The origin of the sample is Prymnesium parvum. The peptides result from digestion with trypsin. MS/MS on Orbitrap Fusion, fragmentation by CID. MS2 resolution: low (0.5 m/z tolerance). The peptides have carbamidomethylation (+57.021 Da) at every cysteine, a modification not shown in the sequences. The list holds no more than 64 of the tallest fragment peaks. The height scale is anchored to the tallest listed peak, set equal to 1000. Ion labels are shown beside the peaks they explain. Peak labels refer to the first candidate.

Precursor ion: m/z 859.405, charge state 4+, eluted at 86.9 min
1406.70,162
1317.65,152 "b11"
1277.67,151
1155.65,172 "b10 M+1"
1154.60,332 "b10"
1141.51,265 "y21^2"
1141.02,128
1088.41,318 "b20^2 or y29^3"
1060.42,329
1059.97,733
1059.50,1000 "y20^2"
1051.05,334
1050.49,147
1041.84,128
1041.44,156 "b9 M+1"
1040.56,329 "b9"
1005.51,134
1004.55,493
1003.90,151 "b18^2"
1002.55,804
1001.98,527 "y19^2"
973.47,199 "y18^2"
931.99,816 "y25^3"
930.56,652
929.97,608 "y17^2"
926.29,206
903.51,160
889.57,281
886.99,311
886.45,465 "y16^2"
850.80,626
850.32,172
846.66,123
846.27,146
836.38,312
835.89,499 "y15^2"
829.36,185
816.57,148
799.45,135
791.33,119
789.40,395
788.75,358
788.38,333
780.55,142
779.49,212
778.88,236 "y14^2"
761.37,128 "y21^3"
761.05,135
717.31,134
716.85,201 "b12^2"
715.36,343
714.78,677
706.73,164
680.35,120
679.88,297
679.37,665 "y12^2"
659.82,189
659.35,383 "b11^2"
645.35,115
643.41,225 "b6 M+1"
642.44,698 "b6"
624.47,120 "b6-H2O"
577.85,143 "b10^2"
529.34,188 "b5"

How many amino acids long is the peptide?
Peptide length = 31 residues.

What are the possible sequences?
#1 ATLDKLPDWNYDGSSTNQAPGEDSEVIMKPR | confident

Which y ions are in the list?
y12, y14, y15, y16, y17, y18, y19, y20, y21 and y25.